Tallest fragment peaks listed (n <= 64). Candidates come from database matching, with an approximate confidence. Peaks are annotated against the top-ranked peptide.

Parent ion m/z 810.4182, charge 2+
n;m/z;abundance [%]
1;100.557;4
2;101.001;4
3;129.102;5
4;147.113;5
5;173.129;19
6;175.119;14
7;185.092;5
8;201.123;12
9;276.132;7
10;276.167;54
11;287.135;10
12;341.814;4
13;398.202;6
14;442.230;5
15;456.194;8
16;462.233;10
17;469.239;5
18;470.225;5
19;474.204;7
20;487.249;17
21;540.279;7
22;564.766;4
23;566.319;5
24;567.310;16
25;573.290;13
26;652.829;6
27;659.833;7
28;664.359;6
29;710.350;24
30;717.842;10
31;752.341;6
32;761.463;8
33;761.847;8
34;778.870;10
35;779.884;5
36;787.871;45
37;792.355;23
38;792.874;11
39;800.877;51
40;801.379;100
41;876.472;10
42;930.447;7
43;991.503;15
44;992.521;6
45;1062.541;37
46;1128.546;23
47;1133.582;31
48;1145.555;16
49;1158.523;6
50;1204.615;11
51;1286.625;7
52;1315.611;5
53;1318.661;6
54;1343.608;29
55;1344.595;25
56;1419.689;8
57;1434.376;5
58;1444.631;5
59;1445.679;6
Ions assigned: 147.113 = y1 | 876.472 = y8 | 991.503 = y9 | 1062.541 = y10 | 1133.582 = y11 | 1204.615 = y12 | 1318.661 = y13 | 659.833 = y13^2+ | 1419.689 = y14 | 710.350 = y14^2+ | 201.123 = b2 | 487.249 = b5 | 129.102 = y1-H2O | 398.202 = b4-H2O | 469.239 = b5-H2O | 470.225 = b5-NH3 | 540.279 = b6-H2O | 173.129 = a2 | 287.135 = int(TNA)
Proposed sequence: SITNAAADDGSTLQKK
Match confidence: very strong, 99%
Monoisotopic mass: 1618.8162 Da
Precursor error: +3.5 ppm
Source protein: Uncharacterized protein (Celly_1118, F0RFJ8)
Residues: 64-79
Order not shown by the fragments: S1-I2, D9-K15

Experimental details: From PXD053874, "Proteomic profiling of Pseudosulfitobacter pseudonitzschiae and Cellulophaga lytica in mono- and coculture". Species in the dataset: Cellulophaga lytica and Pseudosulfitobacter pseudonitzschiae. Sample conditions: material: cells from agar colonies; medium: RMAR agar (1.2% agar). The digest was prepared with trypsin. Instrument used: Orbitrap Exploris 480. Fragmentation used: HCD.